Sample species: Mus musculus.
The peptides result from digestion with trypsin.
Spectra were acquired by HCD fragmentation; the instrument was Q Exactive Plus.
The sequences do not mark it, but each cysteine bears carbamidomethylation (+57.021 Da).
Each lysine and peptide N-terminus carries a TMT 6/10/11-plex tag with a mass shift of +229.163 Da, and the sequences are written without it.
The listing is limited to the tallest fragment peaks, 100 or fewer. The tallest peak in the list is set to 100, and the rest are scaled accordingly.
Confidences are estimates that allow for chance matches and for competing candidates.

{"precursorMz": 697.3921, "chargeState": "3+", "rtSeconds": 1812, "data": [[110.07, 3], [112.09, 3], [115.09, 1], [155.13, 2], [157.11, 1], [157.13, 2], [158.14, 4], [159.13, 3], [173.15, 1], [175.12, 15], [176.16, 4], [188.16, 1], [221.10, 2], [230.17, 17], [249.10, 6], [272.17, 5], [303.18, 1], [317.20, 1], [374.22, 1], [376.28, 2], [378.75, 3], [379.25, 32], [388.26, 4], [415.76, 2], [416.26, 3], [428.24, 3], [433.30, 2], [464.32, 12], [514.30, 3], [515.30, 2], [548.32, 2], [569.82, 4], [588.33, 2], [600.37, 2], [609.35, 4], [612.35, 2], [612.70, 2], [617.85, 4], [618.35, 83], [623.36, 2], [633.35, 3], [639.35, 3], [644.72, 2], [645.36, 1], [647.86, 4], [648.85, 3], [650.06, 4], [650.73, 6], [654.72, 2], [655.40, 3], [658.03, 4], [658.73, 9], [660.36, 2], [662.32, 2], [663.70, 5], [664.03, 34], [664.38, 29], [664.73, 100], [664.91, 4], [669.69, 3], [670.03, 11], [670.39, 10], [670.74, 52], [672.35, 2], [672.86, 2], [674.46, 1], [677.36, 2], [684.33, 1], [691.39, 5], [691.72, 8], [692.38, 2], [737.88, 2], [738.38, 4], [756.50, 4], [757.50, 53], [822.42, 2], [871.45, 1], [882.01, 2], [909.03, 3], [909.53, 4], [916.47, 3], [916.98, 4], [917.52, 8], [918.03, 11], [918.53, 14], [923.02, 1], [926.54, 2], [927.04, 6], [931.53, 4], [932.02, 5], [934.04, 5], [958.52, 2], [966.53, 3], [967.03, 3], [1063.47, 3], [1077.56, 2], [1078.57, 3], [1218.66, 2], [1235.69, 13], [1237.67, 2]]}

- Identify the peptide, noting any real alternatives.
  SKT(+79.97)PPKSYSTAR
How sure: near certain, 99%

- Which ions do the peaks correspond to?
  112.09 -> imm R-NH3; 157.11 -> y1-H2O; 175.12 -> y1; 230.17 -> intact tag; 317.20 -> b1; 379.25 -> b3-H3PO4^2; 428.24 -> b3^2; 569.82 -> y8^2; 609.35 -> y9-H2O^2; 618.35 -> y9^2; 664.73 -> prec-H3PO4^3; 674.46 -> b2; 684.33 -> y6; 691.39 -> prec-H2O^3; 691.72 -> prec-NH3^3; 757.50 -> b3-H3PO4; 923.02 -> b10^2; 1218.66 -> y9-NH3; 1235.69 -> y9

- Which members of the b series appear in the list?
  b1, b2, b3 and b10.

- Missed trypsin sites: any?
  Yes; the enzyme missed 2, after K2 and K6.

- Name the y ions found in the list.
  y1, y6, y8 and y9.